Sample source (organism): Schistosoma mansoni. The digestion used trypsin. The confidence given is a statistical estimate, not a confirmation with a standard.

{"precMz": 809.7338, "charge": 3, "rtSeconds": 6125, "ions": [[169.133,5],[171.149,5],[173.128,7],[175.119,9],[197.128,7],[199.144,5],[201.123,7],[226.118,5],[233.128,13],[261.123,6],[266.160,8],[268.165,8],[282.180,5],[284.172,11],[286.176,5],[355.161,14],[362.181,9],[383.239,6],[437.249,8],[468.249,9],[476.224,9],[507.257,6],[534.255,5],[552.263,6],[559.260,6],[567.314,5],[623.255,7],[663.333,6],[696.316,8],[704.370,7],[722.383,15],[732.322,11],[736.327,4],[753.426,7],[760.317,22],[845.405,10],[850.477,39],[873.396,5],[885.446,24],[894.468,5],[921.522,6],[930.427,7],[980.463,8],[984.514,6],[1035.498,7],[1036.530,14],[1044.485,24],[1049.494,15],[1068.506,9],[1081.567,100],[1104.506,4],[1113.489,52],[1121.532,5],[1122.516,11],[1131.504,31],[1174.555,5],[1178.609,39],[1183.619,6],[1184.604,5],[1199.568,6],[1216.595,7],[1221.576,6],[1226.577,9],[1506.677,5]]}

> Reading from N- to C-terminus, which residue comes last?
Lysine, K.

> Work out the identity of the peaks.
284.172 -> y2; 383.239 -> y3; 753.426 -> y7; 850.477 -> y8; 921.522 -> y9; 1036.530 -> y10; 1183.619 -> y11; 362.181 -> b3; 476.224 -> b4; 623.255 -> b5; 760.317 -> b6; 873.396 -> b7; 930.427 -> b8; 1044.485 -> b9; 1131.504 -> b10; 1506.677 -> b13; 266.160 -> y2-H2O; 894.468 -> y17-NH3++; 559.260 -> b5-CH4SO; 696.316 -> b6-CH4SO; 980.463 -> b9-CH4SO; 1113.489 -> b10-H2O; 1226.577 -> b11-H2O; 197.128 -> a2; 732.322 -> a6; 845.405 -> a7; 226.118 -> internal APG; 355.161 -> internal PGAE; 567.314 -> internal PGAEIV

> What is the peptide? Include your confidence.
[Gln->pyro-Glu]-QIHNM[Oxidation]HIGNSLFDAPGAEIVHK
ID confidence: 0.99